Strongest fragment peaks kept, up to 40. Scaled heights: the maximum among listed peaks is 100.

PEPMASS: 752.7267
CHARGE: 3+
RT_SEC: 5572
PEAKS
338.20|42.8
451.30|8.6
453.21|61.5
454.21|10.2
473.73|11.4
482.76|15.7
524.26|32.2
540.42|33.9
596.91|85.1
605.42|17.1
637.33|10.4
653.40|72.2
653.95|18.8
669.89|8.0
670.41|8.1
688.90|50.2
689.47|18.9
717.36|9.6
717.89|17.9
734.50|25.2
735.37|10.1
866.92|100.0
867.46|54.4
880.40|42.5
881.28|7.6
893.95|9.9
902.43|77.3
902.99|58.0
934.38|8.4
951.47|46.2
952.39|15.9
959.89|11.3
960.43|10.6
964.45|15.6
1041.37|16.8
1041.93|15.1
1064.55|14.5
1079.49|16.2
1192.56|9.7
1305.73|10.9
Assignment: [TMTpro]-TTEQTVDLLAENLADYR, very high
PTMs: a TMTpro tag on the N-terminus
Chemical formula: C91[13C]7H159N23[15N]2O35
Calculated mass: 2255.1606 Da
Precursor mass error: -1.0 ppm
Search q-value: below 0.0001
Organism: Streptomyces formicae
Precursor neutral mass: 2255.158 Da
Order not fixed by the main ion series: T1-V6, E11-N12
Peak annotations:
338.20: y2
453.21: y3
454.21: y3 iso1
482.76: b6++
524.26: y4
540.42: b7++
596.91: b8++
637.33: y5
653.40: b9++
688.90: b10++
866.92: b13++
880.40: y7
881.28: y7 iso1
893.95: b14-H2O++ or b14-NH3++
902.43: b14++
951.47: y8
952.39: y8 iso1
959.89: b15++
964.45: b6
1041.37: b16++
1064.55: y9
1079.49: b7
1192.56: b8
1305.73: b9

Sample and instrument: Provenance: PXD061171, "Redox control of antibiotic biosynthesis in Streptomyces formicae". Organism of origin: Streptomyces formicae. Recorded for this sample: material: whole-cell biomass; medium: SFM agar; time: 5 days growth. Digestion of the proteins employed trypsin. Spectra from Orbitrap Eclipse, fragmentation method CID. The fragment scans are low resolution (about ±0.5 m/z).